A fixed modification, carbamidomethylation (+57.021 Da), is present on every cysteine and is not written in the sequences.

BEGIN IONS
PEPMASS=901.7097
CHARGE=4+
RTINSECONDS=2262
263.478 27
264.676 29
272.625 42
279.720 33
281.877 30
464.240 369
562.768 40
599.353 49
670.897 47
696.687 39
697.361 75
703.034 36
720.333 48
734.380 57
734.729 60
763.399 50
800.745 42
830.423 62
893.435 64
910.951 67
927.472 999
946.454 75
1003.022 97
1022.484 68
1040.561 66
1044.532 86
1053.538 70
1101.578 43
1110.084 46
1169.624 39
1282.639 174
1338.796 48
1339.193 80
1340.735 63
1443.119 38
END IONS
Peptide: HADELVEVETTNTGKPVALTLSEEIPPMADQIR, highly likely
Modified residues: none
Explained intensity: 72%
Bond coverage: 10 of 32
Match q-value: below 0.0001
Source protein: Gamma-aminobutyraldehyde dehydrogenase (prr, A0A0D8FY51)
Location: 80-112
Precursor neutral mass: 3602.810 Da
Peak identities: 830.423 -> y7, 927.472 -> y8, 464.240 -> y8²⁺, 1040.561 -> y9, 893.435 -> b8, 1022.484 -> b9, 720.333 -> b13²⁺, 910.951 -> b17²⁺, 1003.022 -> b19²⁺, 1053.538 -> b20²⁺, 1110.084 -> b21²⁺, 1282.639 -> b24²⁺, 1339.193 -> b25²⁺, 1044.532 -> b20-H2O²⁺, 1101.578 -> b21-NH3²⁺

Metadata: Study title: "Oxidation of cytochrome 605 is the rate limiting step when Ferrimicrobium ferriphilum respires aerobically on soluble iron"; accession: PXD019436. The sample is from Ferrimicrobium acidiphilum DSM 19497. The study asks which respiratory proteins let the acidophilic actinobacterium Ferrimicrobium acidiphilum oxidise extracellular ferrous iron, combining in situ absorbance kinetics on intact cells with genomic and proteomic analysis. For the proteome, a single cell pellet was digested and fractionated offline into 12 fractions, each analysed by LC-MS/MS. The peptides come from proteins digested with trypsin. Which instrument and fragmentation? Orbitrap Fusion and HCD.